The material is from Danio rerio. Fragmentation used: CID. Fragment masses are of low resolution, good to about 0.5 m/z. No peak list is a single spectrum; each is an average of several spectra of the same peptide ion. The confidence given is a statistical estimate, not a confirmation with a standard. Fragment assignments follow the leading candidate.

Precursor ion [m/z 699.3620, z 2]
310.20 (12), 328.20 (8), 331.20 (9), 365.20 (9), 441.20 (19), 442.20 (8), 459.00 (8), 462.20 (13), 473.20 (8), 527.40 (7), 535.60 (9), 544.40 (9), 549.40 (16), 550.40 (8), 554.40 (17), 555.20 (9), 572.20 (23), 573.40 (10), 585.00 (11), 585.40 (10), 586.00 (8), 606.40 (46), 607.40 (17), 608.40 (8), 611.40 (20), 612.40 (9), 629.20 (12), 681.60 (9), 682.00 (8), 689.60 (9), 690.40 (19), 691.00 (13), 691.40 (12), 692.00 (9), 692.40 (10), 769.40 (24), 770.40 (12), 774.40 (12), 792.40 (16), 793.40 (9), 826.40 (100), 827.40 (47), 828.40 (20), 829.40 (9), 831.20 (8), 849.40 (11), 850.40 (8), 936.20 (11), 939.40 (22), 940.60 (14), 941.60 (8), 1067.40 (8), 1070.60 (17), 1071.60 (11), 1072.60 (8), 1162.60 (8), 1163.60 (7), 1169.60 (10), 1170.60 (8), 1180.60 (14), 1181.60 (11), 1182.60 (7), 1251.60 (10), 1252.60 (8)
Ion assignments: {"826.40": "y(8)", "827.40": "y(8) iso1", "606.40": "y(6)", "769.40": "y(7)", "572.20": "b(5)", "939.40": "y(9)", "611.40": "b(6)-H2O", "441.20": "b(4)-H2O", "690.40": "prec-H2O++", "554.40": "b(5)-H2O", "607.40": "y(6) iso1", "1070.60": "y(10)", "549.40": "y(5)", "792.40": "b(7)", "940.60": "y(9) iso1", "1180.60": "b(11)", "462.20": "y(4)", "629.20": "b(6)", "774.40": "b(7)-H2O", "770.40": "y(7) iso1", "310.20": "b(3)-H2O", "1071.60": "y(10) iso1", "1181.60": "b(11) iso1", "849.40": "b(8)", "585.40": "y(11)++", "1251.60": "b(12)", "1169.60": "y(11)", "793.40": "b(7) iso1", "544.40": "a(5)", "331.20": "y(3)", "612.40": "b(6)-H2O iso1", "1252.60": "b(12) iso1", "1162.60": "b(11)-H2O", "328.20": "b(3)", "459.00": "b(4)", "1170.60": "y(11) iso1", "550.40": "y(5) iso1", "1067.40": "b(10)", "442.20": "b(4)-H2O iso1", "1163.60": "b(11)-H2O iso1"}
Best candidate: EVVMLGYGSMIAK 99%
Modifications: none | Molecular formula: C62H104N14O18S2 | Calculated monoisotopic mass: 1396.7094 Da | Cleavages seen: 11 of 12 | Order not fixed by the main ion series: E1-V2